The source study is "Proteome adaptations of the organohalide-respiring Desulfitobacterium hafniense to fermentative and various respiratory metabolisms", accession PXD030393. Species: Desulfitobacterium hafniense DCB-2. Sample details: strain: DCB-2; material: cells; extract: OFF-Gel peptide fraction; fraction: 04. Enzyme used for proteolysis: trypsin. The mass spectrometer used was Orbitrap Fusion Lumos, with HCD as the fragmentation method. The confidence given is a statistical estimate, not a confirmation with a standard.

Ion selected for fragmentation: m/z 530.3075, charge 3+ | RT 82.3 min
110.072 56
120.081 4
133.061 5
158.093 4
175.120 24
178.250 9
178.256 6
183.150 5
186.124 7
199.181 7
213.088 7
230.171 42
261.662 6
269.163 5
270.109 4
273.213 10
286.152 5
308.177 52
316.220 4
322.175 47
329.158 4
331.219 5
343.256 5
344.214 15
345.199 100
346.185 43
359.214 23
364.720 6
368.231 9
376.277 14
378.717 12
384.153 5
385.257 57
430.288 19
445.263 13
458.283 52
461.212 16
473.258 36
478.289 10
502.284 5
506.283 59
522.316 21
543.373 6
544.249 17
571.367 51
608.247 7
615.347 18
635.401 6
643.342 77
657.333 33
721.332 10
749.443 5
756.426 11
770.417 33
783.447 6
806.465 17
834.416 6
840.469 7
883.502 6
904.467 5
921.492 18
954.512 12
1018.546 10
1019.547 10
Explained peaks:
m/z 175.12: y1 +R
m/z 385.26: y3 +PI
m/z 522.32: y4 +H
m/z 261.66: y4^2
m/z 635.40: y5 +L
m/z 749.44: y6 +N
m/z 806.47: y7 +G
m/z 921.49: y8 +N(+0.98)
m/z 1018.55: y9 +P
m/z 345.20: b1 +(+229.16)-D
m/z 458.28: b2 +I
m/z 571.37: b3 +L
m/z 783.45: b5 +PN(+0.98)
m/z 840.47: b6 +G
m/z 954.51: b7 +N
m/z 158.09: y1-NH3
m/z 368.23: y3-NH3
m/z 904.47: y8-NH3
m/z 430.29: a2
m/z 543.37: a3
m/z 213.09: internal PN(+0.98)
m/z 270.11: internal PN(+0.98)G
m/z 384.15: internal PN(+0.98)GN
m/z 110.07: imm H
m/z 230.17: cleaved tag
m/z 1019.55: y9+i
Potential peptides:
  (+229.16)-DILPN(+0.98)GNLHPIR	99%
Modified residues: a TMT 6/10/11-plex tag on the N-terminus and deamidation on N5
Formula: C68[13C]4H118N19[15N]O20
Calculated monoisotopic mass: 1587.8936 Da
Precursor mass error: +4.5 ppm
Intensity explained: 46%
Backbone bonds with an ion: 10 of 11
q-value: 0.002
Protein match: Ppx/GppA phosphatase (Dhaf_2105, B8FS03)
Protein positions: 42-53
Taxon: Desulfitobacterium hafniense
Precursor neutral mass: 1587.901 Da